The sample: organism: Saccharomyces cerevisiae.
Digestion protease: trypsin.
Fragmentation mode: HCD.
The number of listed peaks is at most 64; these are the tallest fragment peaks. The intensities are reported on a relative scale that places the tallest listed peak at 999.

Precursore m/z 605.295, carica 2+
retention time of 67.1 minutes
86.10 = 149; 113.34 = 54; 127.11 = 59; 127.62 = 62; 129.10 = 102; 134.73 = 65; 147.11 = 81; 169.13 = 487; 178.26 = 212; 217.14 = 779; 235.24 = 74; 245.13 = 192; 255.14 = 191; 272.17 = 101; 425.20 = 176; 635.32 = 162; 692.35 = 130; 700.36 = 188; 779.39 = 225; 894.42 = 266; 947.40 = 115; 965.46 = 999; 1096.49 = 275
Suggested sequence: IMADSGPIYDK
ID confidence: 99%
Other possibilities: none
Molecular formula: C53H84N12O18S
Calculated mass: 1208.5747 Da
Explained intensity: 69%
Bond coverage: 8 of 10
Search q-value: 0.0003
Order taken from the database: P7-I8, Y9-D10
Fragment matches:
y1: 147.11
y3: 425.20
y5: 635.32
y6: 692.35
y7: 779.39
y8: 894.42
y9: 965.46
y10: 1096.49
b2: 245.13
y1-H2O: 129.10
a2: 217.14
immonium L/I: 86.10